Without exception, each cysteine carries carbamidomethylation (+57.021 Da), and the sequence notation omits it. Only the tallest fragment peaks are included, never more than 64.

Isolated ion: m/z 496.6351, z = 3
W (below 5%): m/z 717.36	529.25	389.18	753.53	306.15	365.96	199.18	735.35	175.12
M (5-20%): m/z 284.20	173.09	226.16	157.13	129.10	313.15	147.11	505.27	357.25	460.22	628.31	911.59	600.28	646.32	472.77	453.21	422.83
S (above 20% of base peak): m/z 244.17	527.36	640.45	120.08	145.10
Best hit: TAASFVSALIGIIPK (firm)
Precursor error: +5.1 ppm | Share of listed intensity explained: 81% | Backbone bonds with an ion: 8 of 14 | Observed mass: 1486.883 Da | Residues whose order the peaks leave open: T1-A2, A3-V6, S7-A8, G11-I12
Ions assigned: Imm-F = 120.08, y1-H2O = 129.10, a2 = 145.10, y1 = 147.11, b2 = 173.09, y2-H2O = 226.16, y2 = 244.17, int. LIG = 284.20, b4-H2O = 313.15, y3 = 357.25, b5-H2O = 460.22, y5 = 527.36, y6 = 640.45, b7-H2O = 646.32, b8-H2O = 717.36, y7 = 753.53, y9 = 911.59

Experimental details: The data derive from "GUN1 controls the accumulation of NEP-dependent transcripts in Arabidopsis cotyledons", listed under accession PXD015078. The sample material stems from Arabidopsis thaliana. Proteolysis: trypsin. MS used: Q Exactive.